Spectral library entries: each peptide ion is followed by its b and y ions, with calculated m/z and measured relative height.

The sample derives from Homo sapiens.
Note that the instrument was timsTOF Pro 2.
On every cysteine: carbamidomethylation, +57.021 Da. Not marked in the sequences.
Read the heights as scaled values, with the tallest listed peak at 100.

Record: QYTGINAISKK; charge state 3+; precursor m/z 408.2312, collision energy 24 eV
275.208 (rel. 40) y2
362.240 (rel. 56) y3
387.248 (rel. 39) y7^2
415.758 (rel. 68) y8^2
450.198 (rel. 41) b4
466.282 (rel. 22) y9^2
475.324 (rel. 4) y4
546.361 (rel. 100) y5
563.282 (rel. 30) b5
660.404 (rel. 16) y6
677.325 (rel. 29) b6
773.488 (rel. 4) y7
830.509 (rel. 33) y8

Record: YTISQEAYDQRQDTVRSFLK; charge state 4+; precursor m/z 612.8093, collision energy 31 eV
260.197 (rel. 26) y2
265.118 (rel. 35) b2
378.202 (rel. 11) b3
407.265 (rel. 13) y3
425.761 (rel. 25) y7^2
465.234 (rel. 13) b4
483.274 (rel. 11) y8^2
494.297 (rel. 7) y4
547.304 (rel. 18) y9^2
593.293 (rel. 15) b5
625.354 (rel. 18) y10^2
650.398 (rel. 8) y5
689.383 (rel. 39) y11^2
722.336 (rel. 12) b6
746.897 (rel. 26) y12^2
749.467 (rel. 16) y6
793.373 (rel. 7) b7
828.429 (rel. 50) y13^2
850.515 (rel. 9) y7
863.947 (rel. 50) y14^2
928.469 (rel. 100) y15^2
965.541 (rel. 8) y8
992.498 (rel. 42) y16^2
1036.014 (rel. 17) y17^2
1093.600 (rel. 9) y9
1095.016 (rel. 1) b18^2

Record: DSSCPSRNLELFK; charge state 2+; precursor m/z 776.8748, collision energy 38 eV
536.308 (rel. 99) y4
649.392 (rel. 100) y5
790.315 (rel. 13) b7
1017.442 (rel. 70) b9
1146.484 (rel. 72) b10
1259.568 (rel. 46) b11
1406.637 (rel. 64) b12

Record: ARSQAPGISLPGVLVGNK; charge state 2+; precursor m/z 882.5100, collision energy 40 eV
318.177 (rel. 62) y3
443.236 (rel. 100) b4
514.273 (rel. 79) b5
530.330 (rel. 62) y5
781.432 (rel. 46) b8
783.472 (rel. 96) y8
868.464 (rel. 57) b9
896.556 (rel. 70) y9
981.548 (rel. 54) b10
983.588 (rel. 63) y10
1234.690 (rel. 20) b13
1347.774 (rel. 41) b14
1446.843 (rel. 60) b15

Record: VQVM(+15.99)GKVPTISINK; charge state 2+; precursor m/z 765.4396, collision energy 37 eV
228.134 (rel. 99) b2
327.203 (rel. 70) b3
461.272 (rel. 61) y4
574.356 (rel. 54) y5
659.354 (rel. 37) b6
758.423 (rel. 52) b7
772.456 (rel. 100) y7
871.525 (rel. 52) y8
956.523 (rel. 30) b9
999.620 (rel. 22) y9
1056.641 (rel. 37) y10
1269.724 (rel. 7) b12
1302.745 (rel. 18) y12